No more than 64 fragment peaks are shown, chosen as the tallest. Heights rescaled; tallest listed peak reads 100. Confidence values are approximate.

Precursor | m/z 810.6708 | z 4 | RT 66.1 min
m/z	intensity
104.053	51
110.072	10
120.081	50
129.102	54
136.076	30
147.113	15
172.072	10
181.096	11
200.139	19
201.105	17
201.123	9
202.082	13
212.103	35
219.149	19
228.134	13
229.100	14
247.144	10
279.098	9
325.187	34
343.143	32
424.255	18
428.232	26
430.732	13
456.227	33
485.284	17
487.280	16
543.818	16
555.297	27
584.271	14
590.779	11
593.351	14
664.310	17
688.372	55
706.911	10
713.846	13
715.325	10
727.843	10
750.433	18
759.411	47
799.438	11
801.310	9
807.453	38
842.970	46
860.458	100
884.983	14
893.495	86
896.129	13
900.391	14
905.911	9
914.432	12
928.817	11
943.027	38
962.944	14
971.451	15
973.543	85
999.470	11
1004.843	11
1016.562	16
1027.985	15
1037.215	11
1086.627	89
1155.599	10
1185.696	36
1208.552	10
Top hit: MPNIVC[+57.0215]SKDYFVTANSNLVIITAGARQEK
Certainty: confident, 99%
Could also be: none in contention
Elemental formula: C141H231N39O44S2; Calculated mass: 3238.6479 Da; Precursor error: +1.9 ppm; Bonds covered: 21 of 28; Protein: L-lactate dehydrogenase A-like 6B (LDHAL6B, Q9BYZ2); Protein positions: 123-151; Species: Homo sapiens; Residues the ladder does not order: M1-P2, S7-K8, D9-Y10, G24-E28
Fragment assignments:
mz,ion
147.113,y1
688.372,y6
759.411,y7
860.458,y8
430.732,y8²⁺
973.543,y9
487.280,y9²⁺
325.187,y9³⁺
1086.627,y10
543.818,y10²⁺
1185.696,y11
593.351,y11²⁺
706.911,y13²⁺
750.433,y14²⁺
807.453,y15²⁺
842.970,y16²⁺
893.495,y17²⁺
943.027,y18²⁺
1016.562,y19²⁺
1155.599,y21²⁺
928.817,y25³⁺
229.100,b2
343.143,b3
456.227,b4
555.297,b5
715.325,b6
1208.552,b10
727.843,b12²⁺
914.432,b16²⁺
971.451,b17²⁺
1027.985,b18²⁺
129.102,y1-H2O
884.983,y17-NH3²⁺
905.911,b16-NH3²⁺
201.105,a2
428.232,a4
200.139,internal NI-CO
201.123,internal VT
202.082,internal NS
212.103,internal PN
219.149,internal FV-CO
228.134,internal NI
247.144,internal FV
279.098,internal DY
424.255,internal PNIV
104.053,immonium M
120.081,immonium F
136.076,immonium Y

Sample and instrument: This sample is of Homo sapiens origin. Sample details: material: ejaculated spermatozoa. Digestion: trypsin. The experiment used HCD for fragmentation.